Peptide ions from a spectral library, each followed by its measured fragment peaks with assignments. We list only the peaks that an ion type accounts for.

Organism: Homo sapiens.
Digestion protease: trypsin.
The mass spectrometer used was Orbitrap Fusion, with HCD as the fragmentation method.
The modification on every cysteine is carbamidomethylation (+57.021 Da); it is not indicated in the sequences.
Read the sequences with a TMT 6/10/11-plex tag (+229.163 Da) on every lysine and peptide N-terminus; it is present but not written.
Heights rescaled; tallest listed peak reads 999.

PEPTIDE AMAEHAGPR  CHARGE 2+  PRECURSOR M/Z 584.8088
110.071 241 imm. H
112.087 70 imm. R-NH3
155.081 63 int. GP
157.108 62 y1-H2O+
158.092 49 y1-NH3+
175.119 184 y1+
230.170 584 whole tag
255.145 266 y2-NH3+
272.171 86 y2+
273.213 178 a1+
301.207 322 b1+
312.167 252 y3-NH3+
329.194 185 y3+
376.190 54 b5-H2O++
383.204 75 y4-NH3+
385.197 414 b5++
400.231 141 y4+
404.251 67 a2+
420.715 174 b6++
432.247 286 b2+
449.226 246 b7++
503.285 211 b3+
520.262 86 y5-NH3+
537.289 678 y5+
575.804 265 precursor-H2O++
576.296 724 precursor-NH3++
604.333 157 a4+
632.327 999 b4+
666.331 91 y6+
737.370 275 y7+
741.389 175 a5+
769.388 657 b5+
812.428 102 a6+
840.424 451 b6+
868.410 622 y8+
897.445 335 b7+
How sure: secure

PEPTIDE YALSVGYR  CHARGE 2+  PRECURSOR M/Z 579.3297
112.087 88 imm. R-NH3
136.076 527 imm. Y
158.092 278 y1-NH3+
175.119 854 y1+
193.097 185 int. GY-CO
221.092 122 int. GY
230.170 812 whole tag
321.156 249 y2-NH3+
338.182 45 y2+
365.239 234 a1+
378.177 357 y3-NH3+
393.234 392 b1+
395.204 96 y3+
436.276 79 a2+
464.271 406 b2+
477.246 91 y4-NH3+
494.273 105 y4+
549.362 51 a3+
564.279 46 y5-NH3+
570.325 296 precursor-H2O++
577.356 453 b3+
581.304 225 y5+
636.394 49 a4+
646.377 200 b4-H2O+
664.388 907 b4+
694.389 247 y6+
735.463 114 a5+
745.447 184 b5-H2O+
763.456 340 b5+
765.426 706 y7+
820.478 999 b6+
955.545 175 a7+
983.534 231 b7+
How sure: secure

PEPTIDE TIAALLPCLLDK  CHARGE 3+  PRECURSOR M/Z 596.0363
230.096 147 int. PC-CO
230.170 142 whole tag
246.127 49 int. CL-CO
258.091 267 int. PC
274.122 23 int. CL
331.217 52 b1+
350.234 24 y4-H2O++
371.175 159 int. LPC
376.276 421 y1+
439.255 31 y5++
444.303 63 b2+
484.259 25 int. LLPC
487.782 252 y6++
491.303 432 y2+
515.339 132 b3+
558.382 25 a4+
586.376 648 b4+
592.350 26 y8-NH3++
604.387 497 y3+
663.386 55 y10-NH3++
671.465 81 a5+
699.461 999 b5+
717.471 295 y4+
784.553 32 a6+
812.546 563 b6+
877.502 154 y5+
974.554 400 y6+
How sure: secure